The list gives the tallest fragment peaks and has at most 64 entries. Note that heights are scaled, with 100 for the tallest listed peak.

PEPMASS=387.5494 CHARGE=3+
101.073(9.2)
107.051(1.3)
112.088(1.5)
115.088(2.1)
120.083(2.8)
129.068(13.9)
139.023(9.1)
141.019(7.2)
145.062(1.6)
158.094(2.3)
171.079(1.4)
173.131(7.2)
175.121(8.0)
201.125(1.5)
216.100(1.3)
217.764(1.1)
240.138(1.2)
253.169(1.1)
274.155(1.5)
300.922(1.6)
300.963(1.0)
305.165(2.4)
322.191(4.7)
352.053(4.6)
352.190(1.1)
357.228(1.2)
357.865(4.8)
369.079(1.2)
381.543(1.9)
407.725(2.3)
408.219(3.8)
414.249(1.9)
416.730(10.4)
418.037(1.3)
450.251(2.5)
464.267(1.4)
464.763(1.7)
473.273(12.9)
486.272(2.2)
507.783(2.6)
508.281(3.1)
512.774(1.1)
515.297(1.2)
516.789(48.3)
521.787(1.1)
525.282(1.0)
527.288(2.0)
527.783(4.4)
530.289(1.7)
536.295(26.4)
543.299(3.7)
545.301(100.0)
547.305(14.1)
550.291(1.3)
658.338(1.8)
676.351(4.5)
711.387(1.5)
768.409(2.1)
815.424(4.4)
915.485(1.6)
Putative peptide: AGSIREPQFR, 0.99
Modifications: none; Chemical formula: C50H81N17O15; Theoretical neutral mass: 1159.6098 Da; Precursor mass error: +14.2 ppm; Share of listed intensity explained: 83%; Bond coverage: 9 of 9; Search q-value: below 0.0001; Measured neutral mass: 1159.626 Da
Ions assigned:
101.073(9.2) "a2"
107.051(1.3) "?"
112.088(1.5) "imm. R-NH3"
115.088(2.1) "?"
120.083(2.8) "imm. F"
129.068(13.9) "b2"
139.023(9.1) "?"
141.019(7.2) "?"
145.062(1.6) "GS internal"
158.094(2.3) "y1-NH3"
171.079(1.4) "?"
173.131(7.2) "SI-CO internal"
175.121(8.0) "y1"
201.125(1.5) "SI internal"
216.100(1.3) "b3"
217.764(1.1) "?"
240.138(1.2) "?"
253.169(1.1) "?"
274.155(1.5) "y4++"
300.922(1.6) "?"
300.963(1.0) "?"
305.165(2.4) "y2-NH3"
322.191(4.7) "y2"
352.053(4.6) "?"
352.190(1.1) "?"
357.228(1.2) "SIR internal"
357.865(4.8) "?"
369.079(1.2) "?"
381.543(1.9) "p-H2O+++"
407.725(2.3) "y6-H2O++"
408.219(3.8) "y6-NH3++"
414.249(1.9) "GSIR internal"
416.730(10.4) "y6++"
418.037(1.3) "?"
450.251(2.5) "y3"
464.267(1.4) "y7-H2O++"
464.763(1.7) "y7-NH3++"
473.273(12.9) "y7++"
486.272(2.2) "SIRE internal"
507.783(2.6) "y8-H2O++"
508.281(3.1) "y8-NH3++"
512.774(1.1) "?"
515.297(1.2) "?"
516.789(48.3) "y8++"
521.787(1.1) "?"
525.282(1.0) "?"
527.288(2.0) "?"
527.783(4.4) "?"
530.289(1.7) "?"
536.295(26.4) "y9-H2O++"
543.299(3.7) "?"
545.301(100.0) "y9++"
547.305(14.1) "y4"
550.291(1.3) "?"
658.338(1.8) "y5-H2O"
676.351(4.5) "y5"
711.387(1.5) "b7"
768.409(2.1) "?"
815.424(4.4) "y6-NH3"
915.485(1.6) "?"

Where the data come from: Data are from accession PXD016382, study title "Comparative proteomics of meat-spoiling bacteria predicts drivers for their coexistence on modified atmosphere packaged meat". The sample: material: bacterial cells; medium: meat simulation medium; time: exponential growth phase. Digested with trypsin. Tandem mass spectra were obtained on Q Exactive HF-X by means of HCD fragmentation.